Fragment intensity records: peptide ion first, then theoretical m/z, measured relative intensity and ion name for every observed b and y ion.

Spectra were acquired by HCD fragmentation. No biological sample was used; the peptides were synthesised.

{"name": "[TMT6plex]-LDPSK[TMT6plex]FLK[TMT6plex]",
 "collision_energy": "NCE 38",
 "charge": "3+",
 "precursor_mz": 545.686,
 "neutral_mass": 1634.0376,
 "moz": [343.254, 376.276, 458.281, 489.360, 497.347, 500.316, 540.863, 573.850, 589.389, 630.392, 636.428, 646.903],
 "i": [8, 13, 64, 5, 2, 4, 2, 3, 100, 3, 4, 9],
 "annotation": ["b1+", "y1+", "b2+", "y2+", "y4++", "b5++", "y5++", "b6++", "y6++", "b7++", "y3+", "y7++"]}

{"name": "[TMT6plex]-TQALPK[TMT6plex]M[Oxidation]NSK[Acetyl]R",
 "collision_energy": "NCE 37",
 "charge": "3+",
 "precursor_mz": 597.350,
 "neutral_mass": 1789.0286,
 "moz": [175.119, 331.218, 345.224, 432.257, 459.276, 530.314, 546.299, 549.358, 574.326, 622.875, 643.398, 666.387, 679.897, 723.413, 730.416, 740.450, 808.466, 1147.646],
 "i": [92, 39, 11, 10, 45, 100, 20, 44, 18, 5, 85, 4, 9, 11, 6, 5, 11, 5],
 "annotation": ["y1+", "b1+", "y2+", "y3+", "b2+", "b3+", "y4+", "b6++", "y7++", "b7++", "b4+", "y9++", "b8++", "b9++", "y10++", "b5+", "b10++", "y7+"]}

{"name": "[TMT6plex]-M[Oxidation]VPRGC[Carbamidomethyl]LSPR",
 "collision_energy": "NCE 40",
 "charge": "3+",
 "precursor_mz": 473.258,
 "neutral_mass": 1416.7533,
 "moz": [175.119, 272.172, 316.663, 359.204, 377.206, 423.224, 471.751, 472.288, 473.744, 476.274, 521.285, 530.286, 632.318, 689.340, 1041.562],
 "i": [98, 40, 5, 51, 25, 5, 53, 36, 15, 22, 51, 5, 26, 100, 5],
 "annotation": ["y1+", "y2+", "y5++", "y3+", "b1+", "y7++", "y8++", "y4+", "b6++", "b2+", "y9++", "b7++", "y5+", "y6+", "y9+"]}

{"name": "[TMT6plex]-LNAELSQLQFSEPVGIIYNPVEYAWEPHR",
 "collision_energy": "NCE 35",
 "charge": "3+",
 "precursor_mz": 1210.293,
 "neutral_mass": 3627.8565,
 "moz": [175.119, 312.178, 343.254, 409.231, 457.297, 528.334, 538.273, 642.312, 657.377, 724.353, 770.461, 795.390, 857.493, 958.453, 985.552, 1087.496, 1098.636, 1186.564, 1226.694, 1283.617, 1373.763, 1397.660, 1460.795, 1560.723, 1589.837, 1673.807, 1785.958, 1843.913, 1942.981],
 "i": [23, 2, 13, 70, 9, 15, 15, 4, 92, 19, 80, 21, 45, 29, 100, 24, 77, 10, 60, 95, 29, 36, 17, 51, 37, 31, 3, 19, 3],
 "annotation": ["y1+", "y2+", "b1+", "y3+", "b2+", "b3+", "y4+", "y10++", "b4+", "y5+", "b5+", "y6+", "b6+", "y7+", "b7+", "y8+", "b8+", "y9+", "b9+", "y10+", "b10+", "y11+", "b11+", "y12+", "b12+", "y13+", "b14+", "y15+", "y16+"]}

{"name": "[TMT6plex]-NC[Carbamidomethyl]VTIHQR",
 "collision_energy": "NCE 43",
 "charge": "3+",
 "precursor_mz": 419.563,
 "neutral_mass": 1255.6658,
 "moz": [175.119, 220.622, 303.178, 344.213, 440.236, 504.244, 553.320, 603.312, 654.368, 704.360, 753.437],
 "i": [53, 17, 33, 100, 43, 76, 17, 13, 21, 8, 1],
 "annotation": ["y1+", "y3++", "y2+", "b1+", "y3+", "b2+", "y4+", "b3+", "y5+", "b4+", "y6+"]}

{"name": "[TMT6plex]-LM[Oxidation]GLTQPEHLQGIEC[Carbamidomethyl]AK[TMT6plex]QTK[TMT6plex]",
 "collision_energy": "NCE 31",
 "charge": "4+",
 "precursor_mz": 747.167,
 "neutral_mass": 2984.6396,
 "moz": [343.254, 376.276, 477.323, 481.824, 490.290, 517.342, 547.311, 597.357, 624.357, 626.831, 660.395, 661.879, 683.374, 699.722, 718.421, 746.932, 761.443, 775.914, 794.429, 810.961, 832.456, 832.793, 837.115, 867.503, 881.805, 889.501, 896.977, 936.032, 1000.554, 1049.080, 1115.597],
 "i": [3, 3, 3, 2, 2, 2, 2, 7, 29, 40, 7, 14, 20, 29, 7, 100, 5, 4, 2, 50, 3, 1, 1, 34, 2, 19, 2, 12, 3, 12, 13],
 "annotation": ["b1+", "y1+", "y2+", "y4++", "b2+", "y5++", "b3+", "y6++", "y12+++", "b9++", "b4+", "y7++", "b10++", "y14+++", "y8++", "y9++", "b5+", "b12++", "b17+++", "y10++", "b13++", "y18+++", "b18+++", "y11++", "y19+++", "b6+", "b14++", "y12++", "y13++", "y14++", "b8+"]}

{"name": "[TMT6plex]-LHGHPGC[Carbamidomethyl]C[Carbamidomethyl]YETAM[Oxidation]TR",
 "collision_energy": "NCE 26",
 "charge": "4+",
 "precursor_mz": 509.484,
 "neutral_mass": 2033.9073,
 "moz": [175.119, 276.167, 298.147, 330.171, 337.700, 383.515, 414.738, 423.202, 494.239, 494.753, 514.566, 574.768, 595.287, 656.300, 674.394, 720.821, 724.329, 887.393],
 "i": [11, 7, 7, 5, 13, 13, 7, 17, 30, 35, 10, 100, 75, 41, 21, 28, 37, 4],
 "annotation": ["y1+", "y2+", "y5++", "b7+++", "b4++", "b8+++", "b6++", "y3+", "y4+", "b7++", "b11+++", "b8++", "y5+", "b9++", "b4+", "b10++", "y6+", "y7+"]}

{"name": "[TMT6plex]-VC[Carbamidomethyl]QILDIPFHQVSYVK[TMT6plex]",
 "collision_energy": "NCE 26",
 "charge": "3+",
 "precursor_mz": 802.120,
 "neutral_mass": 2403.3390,
 "moz": [667.377, 723.919, 725.440, 790.926, 824.508, 840.461, 958.523],
 "i": [33, 100, 33, 67, 33, 33, 67],
 "annotation": ["y9++", "y10++", "y4+", "b11++", "y5+", "b12++", "b6+"]}

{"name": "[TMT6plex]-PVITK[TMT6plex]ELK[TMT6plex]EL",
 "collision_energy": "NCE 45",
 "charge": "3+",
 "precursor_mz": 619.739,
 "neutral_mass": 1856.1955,
 "moz": [132.102, 327.223, 426.291, 499.344, 539.375, 563.865, 609.397, 618.402, 620.407, 640.423, 659.921, 716.463, 731.486, 765.997, 860.529, 1318.835],
 "i": [4, 9, 100, 12, 46, 26, 5, 43, 14, 24, 16, 15, 35, 5, 21, 9],
 "annotation": ["y1+", "b1+", "b2+", "b5++", "b3+", "b6++", "y6++", "y3+", "b7++", "b4+", "y7++", "y8++", "y4+", "y9++", "y5+", "y7+"]}

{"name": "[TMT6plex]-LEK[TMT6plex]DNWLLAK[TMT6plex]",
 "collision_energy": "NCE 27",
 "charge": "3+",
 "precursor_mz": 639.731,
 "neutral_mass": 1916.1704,
 "moz": [376.276, 447.313, 472.794, 529.816, 560.397, 622.856, 673.481, 679.398, 735.940, 973.603],
 "i": [14, 29, 100, 14, 43, 43, 14, 71, 29, 14],
 "annotation": ["y1+", "y2+", "b4++", "b5++", "y3+", "b6++", "y4+", "b7++", "b8++", "y6+"]}